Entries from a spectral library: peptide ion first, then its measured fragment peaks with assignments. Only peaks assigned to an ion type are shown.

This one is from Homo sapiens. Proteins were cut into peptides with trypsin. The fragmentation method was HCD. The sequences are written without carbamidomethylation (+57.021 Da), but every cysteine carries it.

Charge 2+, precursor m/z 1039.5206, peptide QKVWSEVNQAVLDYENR
1. 101.072 , 72 "a1"
2. 175.119 , 232 "y1"
3. 239.150 , 599 "b2-H2O"
4. 240.135 , 516 "b2-NH3"
5. 257.161 , 191 "b2"
6. 289.162 , 288 "y2"
7. 338.219 , 147 "b3-H2O"
8. 339.203 , 243 "b3-NH3"
9. 356.230 , 882 "b3"
10. 418.204 , 137 "y3"
11. 525.282 , 125 "b4-NH3"
12. 542.308 , 136 "b4"
13. 581.268 , 777 "y4"
14. 696.295 , 327 "y5"
15. 740.371 , 105 "b6-H2O"
16. 741.357 , 72 "b6-NH3"
17. 758.383 , 73 "b6"
18. 809.379 , 503 "y6"
19. 839.443 , 76 "b7-H2O"
20. 840.434 , 91 "b7-NH3"
21. 857.455 , 68 "b7"
22. 908.448 , 282 "y7"
23. 979.486 , 352 "y8"
24. 1030.518 , 610 "prec-H2O++"
25. 1031.012 , 1000 "prec-NH3++"
26. 1107.542 , 161 "y9"
27. 1221.587 , 508 "y10"
28. 1320.657 , 321 "y11"
29. 1449.698 , 225 "y12"
30. 1536.729 , 500 "y13"
31. 1722.811 , 504 "y14"
32. 1821.881 , 233 "y15"
How sure: 99%